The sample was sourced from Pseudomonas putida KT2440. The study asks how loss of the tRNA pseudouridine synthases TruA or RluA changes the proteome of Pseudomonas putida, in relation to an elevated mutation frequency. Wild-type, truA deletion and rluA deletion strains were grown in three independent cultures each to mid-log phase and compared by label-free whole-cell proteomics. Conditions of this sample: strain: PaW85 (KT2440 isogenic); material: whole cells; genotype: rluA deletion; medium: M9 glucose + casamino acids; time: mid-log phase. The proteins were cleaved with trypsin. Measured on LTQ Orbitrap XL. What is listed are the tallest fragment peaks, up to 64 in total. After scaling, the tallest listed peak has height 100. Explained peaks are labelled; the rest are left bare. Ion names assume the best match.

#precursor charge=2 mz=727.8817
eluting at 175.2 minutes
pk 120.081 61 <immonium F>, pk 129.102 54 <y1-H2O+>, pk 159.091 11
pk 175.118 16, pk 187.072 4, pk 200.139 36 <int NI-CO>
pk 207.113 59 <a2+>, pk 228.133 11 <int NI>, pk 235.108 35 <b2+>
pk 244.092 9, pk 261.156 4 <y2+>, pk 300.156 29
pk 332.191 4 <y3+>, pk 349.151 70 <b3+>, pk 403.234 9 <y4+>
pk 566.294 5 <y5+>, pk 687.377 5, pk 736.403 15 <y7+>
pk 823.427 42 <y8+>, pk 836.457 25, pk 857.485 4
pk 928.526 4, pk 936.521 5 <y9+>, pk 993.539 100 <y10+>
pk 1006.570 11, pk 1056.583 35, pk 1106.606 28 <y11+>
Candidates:
- SFNIGLSGLYAANK: 0.99
Chemical formula: C66H103N17O20 | Share of listed intensity explained: 78% | Backbone bonds with an ion: 10 of 13 | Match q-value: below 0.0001 | Protein match: Flagellar hook protein FlgE (flgE, Q88ER5) | Location: 2-15 | Neutral mass: 1453.749 Da